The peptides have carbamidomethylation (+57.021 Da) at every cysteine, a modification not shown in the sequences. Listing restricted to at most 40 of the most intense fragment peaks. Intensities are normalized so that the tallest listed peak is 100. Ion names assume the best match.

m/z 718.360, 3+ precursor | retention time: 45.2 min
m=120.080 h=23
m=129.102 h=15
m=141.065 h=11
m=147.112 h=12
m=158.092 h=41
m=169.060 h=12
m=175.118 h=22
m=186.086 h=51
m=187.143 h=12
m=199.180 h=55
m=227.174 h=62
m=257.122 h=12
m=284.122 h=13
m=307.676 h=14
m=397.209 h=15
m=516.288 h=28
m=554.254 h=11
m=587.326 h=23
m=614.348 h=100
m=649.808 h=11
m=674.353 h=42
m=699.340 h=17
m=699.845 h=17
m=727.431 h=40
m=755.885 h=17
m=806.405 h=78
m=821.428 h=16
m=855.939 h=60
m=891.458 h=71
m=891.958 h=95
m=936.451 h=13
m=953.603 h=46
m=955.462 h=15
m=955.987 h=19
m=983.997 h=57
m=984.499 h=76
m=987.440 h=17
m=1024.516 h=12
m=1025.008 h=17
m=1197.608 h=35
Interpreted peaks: 158.092 (a2), 169.060 (b2-NH3), 175.118 (y1), 186.086 (b2), 257.122 (internal-AGQ), 554.254 (y4), 649.808 (y10^2), 699.340 (y11^2), 699.845 (y11^2+i), 755.885 (y12^2), 806.405 (y13^2), 855.939 (y14^2), 891.458 (y15^2), 891.958 (y15^2+i), 936.451 (y7), 983.997 (y17^2), 984.499 (y17^2+i)
Likeliest peptide: NAGQAVTIVAQYRPEEYSR at M+1 (0.85); alternatively other (0.15)
PTMs: none
Calculated mass: 2151.0709 Da
Intensity explained: 51%
Bonds covered: 10 of 18
Precursor neutral mass: 2152.058 Da (M+1 peak)

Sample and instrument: The sample was taken from Homo sapiens. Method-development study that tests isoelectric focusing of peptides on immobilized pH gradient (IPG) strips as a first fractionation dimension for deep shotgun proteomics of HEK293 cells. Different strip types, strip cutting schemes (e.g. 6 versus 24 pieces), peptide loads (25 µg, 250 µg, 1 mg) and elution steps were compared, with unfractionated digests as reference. Recorded for this sample: run type: fraction series; strain: HEK293; material: cells; dose: 1 mg peptide; fraction: 03. Enzyme: trypsin. Fragmentation was carried out by HCD.